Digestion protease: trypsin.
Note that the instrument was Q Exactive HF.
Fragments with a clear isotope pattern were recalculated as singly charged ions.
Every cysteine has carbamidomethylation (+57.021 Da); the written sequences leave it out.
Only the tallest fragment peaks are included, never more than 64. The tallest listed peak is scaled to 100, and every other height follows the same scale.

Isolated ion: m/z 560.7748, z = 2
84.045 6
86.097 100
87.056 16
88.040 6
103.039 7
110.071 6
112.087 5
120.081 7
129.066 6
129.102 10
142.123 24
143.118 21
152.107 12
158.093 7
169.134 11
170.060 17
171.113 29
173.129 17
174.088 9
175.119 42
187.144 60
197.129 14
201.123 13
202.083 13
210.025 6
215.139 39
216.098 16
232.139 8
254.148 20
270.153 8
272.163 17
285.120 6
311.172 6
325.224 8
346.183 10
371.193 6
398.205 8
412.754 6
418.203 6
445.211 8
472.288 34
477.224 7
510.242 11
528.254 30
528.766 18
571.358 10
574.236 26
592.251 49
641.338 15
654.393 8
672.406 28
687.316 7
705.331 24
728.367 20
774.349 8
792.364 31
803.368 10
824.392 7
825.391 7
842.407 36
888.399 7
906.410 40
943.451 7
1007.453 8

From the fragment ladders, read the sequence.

For precursor m/z 560.7748 and charge 2+: neutral mass 1119.535 Da.

y ions read from the C-terminal end; the starting point is water plus a proton (19.018):
y1 175.119: +156.101 = R
y3 418.203: +243.084 = possibly D + Q, or E + N, or G + W
y5 705.331: +287.128 = possibly M + R, or T + W
y6 792.364: +87.033 = S
y 906.410: +114.046 = possibly N, or G + G
y 1007.453: +101.043 = T
Last y ion to whole peptide (MH+): 113.09 = L/I

Stepping through the b ions from the N-terminus, beginning from a proton (1.007):
b2 215.139: +214.132 = possibly L/I + T
b3 272.163: +57.024 = G

The complement of y 792.364 lies 57.02 from b 272.163: G

Sequence with mass gaps: LTGGS[gap 287.128][gap 243.084]R. L stands for leucine or isoleucine, which have the same mass.

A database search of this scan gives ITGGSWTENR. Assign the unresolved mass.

287.128: WT, 287.127 by calculation
243.084: EN, 243.086 by calculation
The whole peptide comes to 1119.531 Da, against 1119.535 measured.

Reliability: firm
Interpreted peaks: Imm-E-H2O at 84.045; Imm-L/I at 86.097; Imm-N at 87.056; Imm-R-NH3 at 112.087; y_1-NH3 at 158.093; y_1 at 175.119; a_2 at 187.144; b_2-H2O at 197.129; int(GGS) at 202.083; b_2 at 215.139; int(TGG) at 216.098; b_3-H2O at 254.148; b_3 at 272.163; b_4-H2O at 311.172; b_5-H2O at 398.205; y_3 at 418.203; y_5-H2O at 687.316; y_5 at 705.331; y_6-H2O at 774.349; y_6 at 792.364; y_8-H2O at 888.399; y_8 at 906.410; y_9 at 1007.453